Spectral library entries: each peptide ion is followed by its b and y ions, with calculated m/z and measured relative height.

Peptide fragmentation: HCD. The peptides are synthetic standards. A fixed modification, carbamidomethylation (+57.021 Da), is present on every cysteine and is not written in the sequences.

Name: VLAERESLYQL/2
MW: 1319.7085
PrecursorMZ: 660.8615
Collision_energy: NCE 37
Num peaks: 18
132.10 13 y1
213.16 25 b2
260.16 13 y2
284.20 3 b3
349.70 1 b6++
393.21 2 b7++
413.24 2 b4
423.22 2 y3
569.34 9 b5
698.38 6 b6
785.42 37 b7
898.50 100 b8
908.48 4 y7
1037.53 7 y8
1061.56 68 b9
1108.56 51 y9
1189.62 10 b10
1221.65 8 y10

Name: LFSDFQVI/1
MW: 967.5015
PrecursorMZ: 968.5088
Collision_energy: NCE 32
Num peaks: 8
132.10 26 y1
231.17 9 y2
261.16 100 b2
348.19 31 b3
463.22 99 b4
610.29 45 b5
738.35 37 b6
837.41 15 b7

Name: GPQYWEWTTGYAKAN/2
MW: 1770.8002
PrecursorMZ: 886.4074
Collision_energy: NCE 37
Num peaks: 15
133.06 18 y1
155.08 63 b2
204.10 13 y2
283.14 100 b3
332.19 64 y3
403.23 37 y4
446.20 32 b4
566.29 8 y5
623.31 25 y6
632.28 20 b5
724.36 18 y7
761.33 12 b6
825.41 24 y8
1011.49 16 y9
1140.53 16 y10

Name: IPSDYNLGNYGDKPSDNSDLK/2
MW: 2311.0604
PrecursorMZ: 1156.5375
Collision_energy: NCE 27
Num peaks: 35
147.11 10 y1
211.14 8 b2
260.20 51 y2
298.18 4 b3
375.22 6 y3
413.20 14 b4
462.26 10 y4
576.30 53 y5
690.31 34 b6
691.33 18 y6
778.36 6 y7
803.39 23 b7
860.41 6 b8
868.91 8 y16++
875.41 100 y8
950.44 39 y17++
974.46 13 b9
1003.51 54 y9
1007.95 10 y18++
1026.94 65 b19++
1051.47 24 y19++
1083.48 21 b20++
1100.00 74 y20++
1118.53 8 y10
1137.52 11 b10
1175.55 30 y11
1309.57 35 b12
1338.62 18 y12
1437.66 23 b13
1452.66 8 y13
1509.68 38 y14
1622.77 13 y15
1736.78 28 b16
1736.81 28 y16
1899.87 4 y17

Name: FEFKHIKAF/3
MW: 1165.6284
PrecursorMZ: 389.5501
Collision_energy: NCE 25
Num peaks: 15
166.09 48 y1
237.12 14 y2
277.12 21 b2
308.18 19 y5++
345.17 3 b5++
365.22 17 y3
372.23 10 y6++
445.77 74 y7++
465.76 8 b7++
478.30 22 y4
501.28 82 b8++
510.29 100 y8++
615.36 31 y5
743.46 10 y6
802.42 4 b6

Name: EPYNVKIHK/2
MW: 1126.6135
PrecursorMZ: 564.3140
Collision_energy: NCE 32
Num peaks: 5
147.11 74 y1
227.10 79 b2
451.27 5 y7++
499.79 100 y8++
901.53 55 y7

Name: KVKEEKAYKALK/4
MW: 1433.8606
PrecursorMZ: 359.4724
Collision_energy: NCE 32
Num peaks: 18
147.11 100 y1
166.12 5 y3++
228.17 17 b2
260.20 54 y2
311.70 5 y5++
331.23 52 y3
347.22 5 y6++
403.24 7 y10+++
436.26 4 y11+++
459.33 22 y4
488.78 4 b8++
540.31 7 y9++
604.36 16 y10++
614.35 11 b5
622.39 15 y5
693.43 20 y6
821.52 8 y7
950.57 5 y8

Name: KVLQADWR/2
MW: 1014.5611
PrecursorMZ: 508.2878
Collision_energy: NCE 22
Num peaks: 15
175.12 1 y1
228.17 7 b2
341.25 4 b3
361.20 100 y2
394.71 2 y6++
444.24 1 y7++
469.31 1 b4
476.23 3 y3
540.35 2 b5
547.26 6 y4
655.38 87 b6
675.32 10 y5
788.40 36 y6
841.46 1 b7
887.47 22 y7

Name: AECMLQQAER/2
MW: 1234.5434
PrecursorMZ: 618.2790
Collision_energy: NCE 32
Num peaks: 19
175.12 23 y1
201.09 27 b2
304.16 13 y2
361.12 56 b3
372.70 1 y6++
375.20 22 y3
438.22 1 y7++
492.16 7 b4
503.26 42 y4
518.24 9 y8++
605.24 3 b5
631.32 88 y5
733.30 2 b6
744.40 100 y6
861.36 1 b7
875.44 65 y7
932.40 1 b8
1035.47 64 y8
1164.51 1 y9

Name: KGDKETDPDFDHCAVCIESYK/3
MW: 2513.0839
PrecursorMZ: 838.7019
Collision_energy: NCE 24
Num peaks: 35
147.11 9 y1
301.15 8 b3
310.18 4 y2
397.21 11 y3
429.25 5 b4
526.25 4 y4
558.29 2 b5
624.77 7 b11++
633.78 18 y10++
639.33 3 y5
691.30 3 y11++
693.30 19 b12++
764.83 28 y12++
773.32 13 b13++
774.36 61 b7
799.37 9 y6
808.84 8 b14++
858.37 13 b15++
870.87 100 y14++
898.43 6 y7
938.39 2 b16++
969.47 15 y8
978.91 7 y16++
986.44 10 b9
994.93 3 b17++
1043.43 9 y17++
1059.45 15 b18++
1102.96 7 b19++
1107.48 7 y18++
1129.50 11 y9
1164.99 2 y19++
1184.50 5 b20++
1193.50 12 y20++
1248.54 12 b11
1266.56 5 y10

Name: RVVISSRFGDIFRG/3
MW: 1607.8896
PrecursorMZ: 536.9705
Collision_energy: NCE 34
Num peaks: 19
232.14 3 y2
256.18 2 b2
355.25 7 b3
379.21 6 y3
399.75 16 b7++
406.21 2 y7++
468.33 13 b4
492.29 45 y4
555.36 7 b5
559.31 100 b10++
571.29 4 y10++
615.85 23 b11++
627.83 9 y11++
642.39 7 b6
664.34 23 y6
677.37 28 y12++
689.39 15 b12++
726.90 22 y13++
811.41 19 y7

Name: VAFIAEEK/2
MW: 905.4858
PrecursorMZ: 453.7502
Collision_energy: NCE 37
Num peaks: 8
147.11 79 y1
171.11 70 b2
276.16 54 y2
405.20 22 y3
476.24 100 y4
589.32 49 y5
736.39 43 y6
807.42 37 y7

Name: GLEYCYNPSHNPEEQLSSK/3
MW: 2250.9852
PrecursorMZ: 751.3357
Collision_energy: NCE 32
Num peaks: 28
147.11 15 y1
171.11 100 b2
234.14 25 y2
300.16 39 b3
321.18 43 y3
434.26 19 y4
459.23 7 y8++
463.22 3 b4
516.25 2 y9++
562.32 11 y5
584.78 16 y10++
623.25 3 b5
628.30 9 y11++
676.83 55 y12++
691.36 15 y6
733.85 24 y13++
815.38 22 y14++
820.40 7 y7
895.39 32 y15++
917.46 61 y8
976.93 27 y16++
1031.50 27 y9
1041.45 10 y17++
1168.56 11 y10
1255.59 6 y11
1352.64 29 y12
1466.69 3 y13
1629.75 2 y14